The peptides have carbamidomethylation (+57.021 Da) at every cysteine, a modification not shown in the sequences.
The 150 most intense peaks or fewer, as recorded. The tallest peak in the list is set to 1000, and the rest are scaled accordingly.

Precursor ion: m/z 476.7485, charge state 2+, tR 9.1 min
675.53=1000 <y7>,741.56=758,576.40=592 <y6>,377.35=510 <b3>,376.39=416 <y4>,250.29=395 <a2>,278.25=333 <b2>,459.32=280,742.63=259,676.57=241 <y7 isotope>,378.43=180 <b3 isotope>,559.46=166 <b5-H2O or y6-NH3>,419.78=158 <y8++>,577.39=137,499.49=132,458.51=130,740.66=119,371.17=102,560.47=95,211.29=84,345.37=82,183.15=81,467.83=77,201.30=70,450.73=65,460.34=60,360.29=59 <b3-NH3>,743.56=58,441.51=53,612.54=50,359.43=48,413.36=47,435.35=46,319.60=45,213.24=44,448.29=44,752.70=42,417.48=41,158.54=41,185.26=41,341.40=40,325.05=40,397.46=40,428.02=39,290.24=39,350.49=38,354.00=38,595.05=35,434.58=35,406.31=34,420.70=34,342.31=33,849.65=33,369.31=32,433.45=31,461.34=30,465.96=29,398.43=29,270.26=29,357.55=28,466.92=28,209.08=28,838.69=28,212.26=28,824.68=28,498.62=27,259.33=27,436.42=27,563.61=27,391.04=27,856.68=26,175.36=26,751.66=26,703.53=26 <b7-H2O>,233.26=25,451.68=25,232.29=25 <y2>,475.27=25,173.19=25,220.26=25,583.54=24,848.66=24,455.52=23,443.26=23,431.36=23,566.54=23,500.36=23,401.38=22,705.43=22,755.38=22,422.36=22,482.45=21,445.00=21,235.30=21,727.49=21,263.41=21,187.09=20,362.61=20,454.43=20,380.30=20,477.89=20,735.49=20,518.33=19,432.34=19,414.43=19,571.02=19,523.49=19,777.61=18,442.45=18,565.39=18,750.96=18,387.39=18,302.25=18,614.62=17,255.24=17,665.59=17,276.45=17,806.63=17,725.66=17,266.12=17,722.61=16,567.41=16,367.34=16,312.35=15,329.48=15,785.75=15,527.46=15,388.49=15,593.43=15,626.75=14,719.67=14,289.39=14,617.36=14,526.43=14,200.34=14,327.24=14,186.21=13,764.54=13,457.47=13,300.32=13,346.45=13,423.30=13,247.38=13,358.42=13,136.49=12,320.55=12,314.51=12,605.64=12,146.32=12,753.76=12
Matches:
1) NYVTVGSGR [confident, 99%]
PTMs: none
Mass error: +5.3 ppm
Explained intensity: 43%
Cleavages seen: 5 of 8
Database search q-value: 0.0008

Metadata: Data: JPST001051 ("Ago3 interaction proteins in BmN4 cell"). The biological material was derived from Bombyx mori. The study looks for proteins that co-immunoprecipitate with the PIWI protein Ago3 in silkworm BmN4 cells, to find a Vasa-like helicase acting in piRNA ping-pong amplification. Lysates prepared with or without 1 mM EDTA were immunoprecipitated with anti-Ago3 antibody and the bound proteins were identified by mass spectrometry. Recorded for this sample: strain: BmN4; material: cell lysate; extract: anti-Ago3 immunoprecipitate. The enzyme used for digestion was trypsin. MS instrument: LTQ Orbitrap Velos | fragmentation: CID. Fragment m/z values are accurate only to about 0.5.